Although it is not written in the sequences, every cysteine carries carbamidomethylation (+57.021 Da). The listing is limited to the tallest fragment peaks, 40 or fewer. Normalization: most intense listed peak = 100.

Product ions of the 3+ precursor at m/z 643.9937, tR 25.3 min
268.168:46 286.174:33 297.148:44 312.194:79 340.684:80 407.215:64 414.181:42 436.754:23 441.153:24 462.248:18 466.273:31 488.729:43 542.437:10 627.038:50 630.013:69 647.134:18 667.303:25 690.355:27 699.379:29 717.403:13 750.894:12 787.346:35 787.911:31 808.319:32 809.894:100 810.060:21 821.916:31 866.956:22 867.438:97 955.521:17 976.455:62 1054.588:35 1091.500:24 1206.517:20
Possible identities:
  TPLLATKNDYDTMYKR, 90%
Modifications: none | Formula: C85H136N22O27S | Explained intensity: 36% | Bond coverage: 5 of 15 | Protein match: Acetyl-coenzyme A synthetase (CHLRE_07g353450v5, A8JFR9) | Position in protein: 21-36 | Protein's organism: Chlamydomonas reinhardtii | Precursor neutral mass: 1928.959 Da | Stretches of unproven order: T1-L3, L4-T6, K7-N8, Y10-M13, Y14-R16
Fragment matches:
268.168 46 ?
286.174 33 internal-LAT
297.148 44 ?
312.194 79 b3
340.684 80 y5-H2O^2+
407.215 64 ?
414.181 42 ?
436.754 23 ?
441.153 24 ?
462.248 18 ?
466.273 31 y3
488.729 43 y7^2+
542.437 10 ?
627.038 50 ?
630.013 69 ?
647.134 18 ?
667.303 25 y10^2+
690.355 27 ?
699.379 29 ?
717.403 13 ?
750.894 12 ?
787.346 35 ?
787.911 31 ?
808.319 32 ?
809.894 100 y13^2+
810.060 21 ?
821.916 31 ?
866.956 22 ?
867.438 97 ?
955.521 17 ?
976.455 62 y7
1054.588 35 ?
1091.500 24 y8
1206.517 20 ?

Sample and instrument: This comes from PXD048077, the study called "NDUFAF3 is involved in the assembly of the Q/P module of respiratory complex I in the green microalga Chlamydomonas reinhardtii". Material from Chlamydomonas reinhardtii was analysed. Experimental condition: material: purified mitochondria; extract: immunoprecipitation eluate. The protein sample was treated with trypsin for digestion. These spectra were measured on Q Exactive.